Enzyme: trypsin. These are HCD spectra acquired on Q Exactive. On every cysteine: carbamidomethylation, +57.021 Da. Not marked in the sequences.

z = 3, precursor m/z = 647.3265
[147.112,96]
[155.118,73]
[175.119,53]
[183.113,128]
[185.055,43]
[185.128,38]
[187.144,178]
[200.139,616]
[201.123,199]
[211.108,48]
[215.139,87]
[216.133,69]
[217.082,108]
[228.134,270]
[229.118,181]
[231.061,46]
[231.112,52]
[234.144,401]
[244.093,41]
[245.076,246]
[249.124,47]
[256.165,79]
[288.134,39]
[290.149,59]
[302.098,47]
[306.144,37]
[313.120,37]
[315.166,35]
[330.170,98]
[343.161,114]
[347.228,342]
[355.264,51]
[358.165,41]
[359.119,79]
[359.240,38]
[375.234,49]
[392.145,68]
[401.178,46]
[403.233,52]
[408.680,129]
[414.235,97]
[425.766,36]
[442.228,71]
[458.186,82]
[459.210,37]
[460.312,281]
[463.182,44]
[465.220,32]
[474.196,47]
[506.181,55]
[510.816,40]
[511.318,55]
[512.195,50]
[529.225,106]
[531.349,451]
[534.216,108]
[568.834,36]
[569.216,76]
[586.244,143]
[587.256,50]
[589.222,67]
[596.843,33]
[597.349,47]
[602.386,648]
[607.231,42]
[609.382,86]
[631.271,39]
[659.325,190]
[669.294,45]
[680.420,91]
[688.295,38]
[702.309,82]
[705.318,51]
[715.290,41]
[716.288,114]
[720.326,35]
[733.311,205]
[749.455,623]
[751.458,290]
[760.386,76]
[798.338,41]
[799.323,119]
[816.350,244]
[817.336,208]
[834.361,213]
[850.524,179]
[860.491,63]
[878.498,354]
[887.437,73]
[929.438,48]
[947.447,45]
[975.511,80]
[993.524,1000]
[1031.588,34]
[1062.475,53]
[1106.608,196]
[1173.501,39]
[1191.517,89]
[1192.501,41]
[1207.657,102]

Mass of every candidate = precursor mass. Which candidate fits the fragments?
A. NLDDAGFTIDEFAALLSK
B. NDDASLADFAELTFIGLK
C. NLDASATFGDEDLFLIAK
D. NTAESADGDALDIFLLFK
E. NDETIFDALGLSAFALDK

Answer: A
b and y ions matched in the spectrum: 22 for A, 1 for B, 3 for C, 1 for D and 3 for E.

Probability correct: 0.99
Peak assignments:
m/z 147.112: y1
m/z 234.144: y2
m/z 347.228: y3
m/z 460.312: y4
m/z 531.349: y5
m/z 602.386: y6
m/z 749.455: y7
m/z 375.234: y7^2
m/z 878.498: y8
m/z 993.524: y9
m/z 1106.608: y10
m/z 1207.657: y11
m/z 228.134: b2
m/z 343.161: b3
m/z 458.186: b4
m/z 529.225: b5
m/z 586.244: b6
m/z 733.311: b7
m/z 834.361: b8
m/z 947.447: b9
m/z 1062.475: b10
m/z 1191.517: b11
m/z 216.133: y2-H2O
m/z 860.491: y8-H2O
m/z 975.511: y9-H2O
m/z 211.108: b2-NH3
m/z 512.195: b5-NH3
m/z 569.216: b6-NH3
m/z 716.288: b7-NH3
m/z 816.350: b8-H2O
m/z 817.336: b8-NH3
m/z 929.438: b9-H2O
m/z 1173.501: b11-H2O
m/z 200.139: a2
m/z 315.166: a3
m/z 705.318: a7
m/z 183.113: internal-LS-H2O
m/z 185.128: internal-AL
m/z 187.144: internal-TI-CO
m/z 201.123: internal-LS
m/z 215.139: internal-TI
m/z 217.082: internal-DE-CO
m/z 229.118: internal-LD
m/z 231.061: internal-DD
m/z 231.112: internal-FT-H2O
m/z 244.093: internal-DAG
m/z 245.076: internal-DE
m/z 249.124: internal-FT
m/z 256.165: internal-AAL
m/z 288.134: internal-GFT-H2O
m/z 290.149: internal-FAA
m/z 302.098: internal-DDA
m/z 306.144: internal-GFT
m/z 359.119: internal-DDAG
m/z 392.145: internal-DEF
m/z 403.233: internal-FAAL
m/z 459.210: internal-TIDE
m/z 463.182: internal-DEFA